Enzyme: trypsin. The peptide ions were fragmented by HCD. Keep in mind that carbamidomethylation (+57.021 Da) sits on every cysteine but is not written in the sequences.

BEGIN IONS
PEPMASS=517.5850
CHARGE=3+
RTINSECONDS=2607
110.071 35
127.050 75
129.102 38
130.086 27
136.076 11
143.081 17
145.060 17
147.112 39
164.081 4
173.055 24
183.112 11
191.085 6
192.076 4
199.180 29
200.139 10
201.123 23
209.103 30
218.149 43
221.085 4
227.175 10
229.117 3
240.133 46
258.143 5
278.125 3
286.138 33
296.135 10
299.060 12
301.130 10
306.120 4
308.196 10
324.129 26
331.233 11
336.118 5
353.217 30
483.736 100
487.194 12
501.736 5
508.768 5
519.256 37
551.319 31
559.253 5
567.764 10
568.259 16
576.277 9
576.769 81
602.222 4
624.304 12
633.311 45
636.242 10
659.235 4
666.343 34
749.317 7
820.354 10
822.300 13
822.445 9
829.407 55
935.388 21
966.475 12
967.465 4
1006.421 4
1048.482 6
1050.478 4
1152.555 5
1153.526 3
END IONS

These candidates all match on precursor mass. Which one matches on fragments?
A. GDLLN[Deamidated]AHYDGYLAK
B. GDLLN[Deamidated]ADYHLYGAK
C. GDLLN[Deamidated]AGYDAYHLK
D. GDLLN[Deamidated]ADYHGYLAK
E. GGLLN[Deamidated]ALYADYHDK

Result: A, GDLLN[Deamidated]AHYDGYLAK. Matched b and y ions per candidate: 13 for A, 10 for B, 8 for C, 11 for D and 2 for E.

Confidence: confident
Fragment assignments:
| m/z | ion |
|---|---|
| 147.112 | y1 |
| 218.149 | y2 |
| 331.233 | y3 |
| 551.319 | y5 |
| 666.343 | y6 |
| 829.407 | y7 |
| 966.475 | y8 |
| 483.736 | y8++ |
| 519.256 | y9++ |
| 576.769 | y10++ |
| 633.311 | y11++ |
| 173.055 | b2 |
| 286.138 | b3 |
| 129.102 | y1-H2O |
| 130.086 | y1-NH3 |
| 200.139 | y2-H2O |
| 201.123 | y2-NH3 |
| 567.764 | y10-H2O++ |
| 624.304 | y11-H2O++ |
| 568.259 | b6-NH3 |
| 145.060 | a2 |
| 258.143 | a3 |
| 199.180 | internal-LL-CO |
| 209.103 | internal-AH |
| 227.175 | internal-LL |
| 229.117 | internal-DL |
| 301.130 | internal-HY |
| 324.129 | internal-N[Deamidated]AH |
| 336.118 | internal-YDG |
| 487.194 | internal-N[Deamidated]AHY |
| 110.071 | imm H |
| 136.076 | imm Y |